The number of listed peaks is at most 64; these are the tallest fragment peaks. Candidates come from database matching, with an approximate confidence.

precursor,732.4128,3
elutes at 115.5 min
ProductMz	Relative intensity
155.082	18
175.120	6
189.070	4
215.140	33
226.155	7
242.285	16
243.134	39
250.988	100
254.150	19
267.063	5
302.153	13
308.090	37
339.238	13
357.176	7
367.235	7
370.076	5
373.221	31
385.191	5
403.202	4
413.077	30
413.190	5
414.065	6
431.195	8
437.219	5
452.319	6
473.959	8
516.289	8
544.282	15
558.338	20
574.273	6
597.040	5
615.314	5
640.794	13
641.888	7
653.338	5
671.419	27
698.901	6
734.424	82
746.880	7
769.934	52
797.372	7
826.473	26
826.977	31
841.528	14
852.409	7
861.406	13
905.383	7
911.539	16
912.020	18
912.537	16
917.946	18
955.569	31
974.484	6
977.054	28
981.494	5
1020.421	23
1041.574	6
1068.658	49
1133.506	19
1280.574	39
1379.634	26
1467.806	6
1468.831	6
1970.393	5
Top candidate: IEMGLLAADNVINAVLGKPTR (prob. 99%)
Modified residues: none
Formula: C96H167N27O29S
Bond coverage: 15 of 20
Protein match: Glyoxylate reductase/hydroxypyruvate reductase (8031760, B7PV15)
Neutral mass: 2194.217 Da
Residues whose order the peaks leave open: D9-V11, A14-V15, G17-K18, P19-T20
Peak identities: 175.120 -> y1+ | 373.221 -> y3+ | 558.338 -> y5+ | 671.419 -> y6+ | 841.528 -> y8+ | 955.569 -> y9+ | 1068.658 -> y10+ | 698.901 -> y13++ | 1467.806 -> y14+ | 734.424 -> y14++ | 769.934 -> y15++ | 826.473 -> y16++ | 911.539 -> y18++ | 977.054 -> y19++ | 1041.574 -> y20++ | 243.134 -> b2+ | 431.195 -> b4+ | 544.282 -> b5+ | 912.020 -> b18++ | 413.190 -> b4-H2O+ | 215.140 -> a2+ | 403.202 -> a4+ | 516.289 -> a5+ | 189.070 -> internal MG | 226.155 -> internal KP | 302.153 -> internal MGL | 826.977 -> y16++ isotope

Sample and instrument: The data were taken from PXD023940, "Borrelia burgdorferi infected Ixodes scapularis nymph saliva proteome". Proteolytic enzyme: trypsin. Instrument = Q Exactive.